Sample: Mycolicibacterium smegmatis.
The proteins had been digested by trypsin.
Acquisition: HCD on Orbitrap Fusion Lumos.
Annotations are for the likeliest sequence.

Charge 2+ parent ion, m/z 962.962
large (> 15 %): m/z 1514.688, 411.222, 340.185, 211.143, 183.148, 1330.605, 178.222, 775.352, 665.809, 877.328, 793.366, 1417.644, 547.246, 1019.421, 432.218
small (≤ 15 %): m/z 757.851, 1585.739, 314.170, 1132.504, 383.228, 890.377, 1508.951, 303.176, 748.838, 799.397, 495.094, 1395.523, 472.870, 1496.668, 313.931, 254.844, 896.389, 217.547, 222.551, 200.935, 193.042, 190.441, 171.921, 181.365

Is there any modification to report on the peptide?
None to report.

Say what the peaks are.
183.148	a2
211.143	b2
303.176	y2
314.170	internal-LEA
340.185	b3
383.228	a4
411.222	b4
432.218	y3
547.246	y4
665.809	y11 2+
748.838	y13-H2O 2+
757.851	y13 2+
775.352	y6
793.366	y14 2+
890.377	y7
1019.421	y8
1132.504	y9
1330.605	y11
1417.644	y12
1496.668	y13-H2O
1514.688	y13
1585.739	y14

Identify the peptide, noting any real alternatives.
PLEAPSPTLEDLDDEQR, secure

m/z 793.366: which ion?
The m/z 793.366 peak is y14 2+, meaning the last 14 residues (APSPTLEDLDDEQR), charge 2+.

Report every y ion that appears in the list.
y2, y3, y4, y6, y7, y8, y9, y11, y12, y13 and y14.

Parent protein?
ATP-dependent DNA helicase UvrD2 (MSMEG_1952, A0QTT0), residues 12 to 28; it is shared, with other genes numbering 1.